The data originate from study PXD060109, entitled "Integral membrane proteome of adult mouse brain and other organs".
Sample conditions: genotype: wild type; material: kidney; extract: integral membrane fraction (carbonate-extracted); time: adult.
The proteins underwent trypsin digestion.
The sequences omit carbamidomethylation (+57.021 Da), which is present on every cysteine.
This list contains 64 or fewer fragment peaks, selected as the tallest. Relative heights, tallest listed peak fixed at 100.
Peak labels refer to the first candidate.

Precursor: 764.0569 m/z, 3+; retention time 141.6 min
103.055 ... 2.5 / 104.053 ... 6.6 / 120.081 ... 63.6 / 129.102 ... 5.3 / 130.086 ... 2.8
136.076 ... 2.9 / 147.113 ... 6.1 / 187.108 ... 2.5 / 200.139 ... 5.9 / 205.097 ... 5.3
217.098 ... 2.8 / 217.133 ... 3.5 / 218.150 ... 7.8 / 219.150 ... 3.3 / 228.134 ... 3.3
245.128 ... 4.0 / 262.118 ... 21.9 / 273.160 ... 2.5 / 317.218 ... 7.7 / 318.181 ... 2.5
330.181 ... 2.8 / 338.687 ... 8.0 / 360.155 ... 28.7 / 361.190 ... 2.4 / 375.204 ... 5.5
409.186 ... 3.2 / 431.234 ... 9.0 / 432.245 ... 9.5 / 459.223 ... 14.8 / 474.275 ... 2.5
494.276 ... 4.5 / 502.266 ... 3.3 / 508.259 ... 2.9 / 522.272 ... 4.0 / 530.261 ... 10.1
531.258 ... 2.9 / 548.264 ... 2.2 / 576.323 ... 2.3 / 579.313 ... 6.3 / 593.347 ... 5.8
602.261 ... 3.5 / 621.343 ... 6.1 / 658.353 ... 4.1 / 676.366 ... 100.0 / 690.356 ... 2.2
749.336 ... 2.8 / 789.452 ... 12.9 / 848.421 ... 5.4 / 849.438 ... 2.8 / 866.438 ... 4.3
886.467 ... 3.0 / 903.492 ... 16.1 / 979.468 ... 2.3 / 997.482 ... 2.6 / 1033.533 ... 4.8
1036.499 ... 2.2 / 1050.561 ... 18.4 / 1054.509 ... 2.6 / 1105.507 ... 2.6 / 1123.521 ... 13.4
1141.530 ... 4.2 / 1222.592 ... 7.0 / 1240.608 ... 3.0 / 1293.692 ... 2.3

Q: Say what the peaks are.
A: imm. M = 104.05, imm. F = 120.08, y1-H2O = 129.10, y1-NH3 = 130.09, y1 = 147.11, internal VS = 187.11, y2-H2O = 200.14, b2 = 205.10, internal PF-CO = 217.13, y2 = 218.15, internal NI = 228.13, internal PF = 245.13, internal FN = 262.12, y3 = 317.22, b3 = 318.18, y6^2 = 338.69, internal PFD = 360.16, internal VFN = 361.19, b4 = 375.20, y4 = 432.25, internal PFDV = 459.22, internal VFNI = 474.28, a5 = 494.28, b5 = 522.27, internal PFDVA = 530.26, y5 = 579.31, a6 = 593.35, b6 = 621.34, y6-H2O = 658.35, y6 = 676.37, b7-H2O = 690.36, y7 = 789.45, b9 = 866.44, y8-NH3 = 886.47, y8 = 903.49, b10-H2O = 979.47, b10 = 997.48, y9-NH3 = 1033.53, b11-H2O = 1036.50, y9 = 1050.56, b11 = 1054.51, b12-H2O = 1123.52, b12 = 1141.53, b13-H2O = 1222.59, b13 = 1240.61, y12 = 1293.69

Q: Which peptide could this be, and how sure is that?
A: FGIGFVSGTMGSVFNIPFDVAK
Confidence: 0.99

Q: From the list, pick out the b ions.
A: b2, b3, b4, b5, b6, b9, b10, b11, b12 and b13.

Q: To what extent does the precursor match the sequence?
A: The deviation from the calculated m/z of 764.0574 is -0.7 ppm.